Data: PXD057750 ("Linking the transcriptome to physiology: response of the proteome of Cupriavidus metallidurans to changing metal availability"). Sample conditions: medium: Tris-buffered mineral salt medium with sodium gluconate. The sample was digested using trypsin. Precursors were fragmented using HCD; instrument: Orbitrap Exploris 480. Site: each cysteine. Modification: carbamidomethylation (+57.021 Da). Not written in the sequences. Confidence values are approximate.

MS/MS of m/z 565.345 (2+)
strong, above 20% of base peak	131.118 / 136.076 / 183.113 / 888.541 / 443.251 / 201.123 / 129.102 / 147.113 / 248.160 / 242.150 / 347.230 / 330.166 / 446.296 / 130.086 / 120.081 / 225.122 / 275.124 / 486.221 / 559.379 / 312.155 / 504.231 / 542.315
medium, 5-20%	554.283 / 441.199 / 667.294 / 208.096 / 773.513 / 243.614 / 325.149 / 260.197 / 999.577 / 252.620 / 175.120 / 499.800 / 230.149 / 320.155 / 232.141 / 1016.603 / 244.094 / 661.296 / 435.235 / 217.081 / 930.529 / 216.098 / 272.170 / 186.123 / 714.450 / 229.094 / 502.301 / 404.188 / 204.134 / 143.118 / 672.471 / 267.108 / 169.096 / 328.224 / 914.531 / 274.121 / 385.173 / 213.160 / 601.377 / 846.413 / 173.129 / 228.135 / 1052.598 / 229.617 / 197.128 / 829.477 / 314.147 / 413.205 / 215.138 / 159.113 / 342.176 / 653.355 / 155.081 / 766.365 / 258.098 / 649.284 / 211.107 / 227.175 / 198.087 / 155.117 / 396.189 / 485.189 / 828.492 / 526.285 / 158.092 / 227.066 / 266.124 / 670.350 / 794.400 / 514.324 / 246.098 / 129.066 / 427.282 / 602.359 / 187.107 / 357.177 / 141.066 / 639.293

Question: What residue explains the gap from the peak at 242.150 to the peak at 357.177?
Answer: That is a gap of 115.027, so it matches aspartate (D) (residue mass 115.027).

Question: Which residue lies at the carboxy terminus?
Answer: Lysine (K)

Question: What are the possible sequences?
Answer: LQDTLLVVTK
Est. probability: 99%
Other candidates: nothing close

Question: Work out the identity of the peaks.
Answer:
147.113  y1
248.160  y2
347.230  y3
446.296  y4
559.379  y5
672.471  y6
773.513  y7
888.541  y8
1016.603  y9
242.150  b2
357.177  b3
129.102  y1-H2O
130.086  y1-NH3
230.149  y2-H2O
328.224  y6-NH3 2+
999.577  y9-NH3
499.800  y9-H2O 2+
225.122  b2-NH3
441.199  b4-NH3
554.283  b5-NH3
312.155  internal DTL-H2O
330.166  internal DTL
443.251  internal DTLL

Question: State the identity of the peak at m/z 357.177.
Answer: Assignment for m/z 357.177: b3, i.e. the first 3 residues (LQD), charge 1+.

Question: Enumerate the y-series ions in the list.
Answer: y1, y2, y3, y4, y5, y6, y7, y8 and y9.

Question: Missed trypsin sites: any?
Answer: None.

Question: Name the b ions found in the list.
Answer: b2 and b3.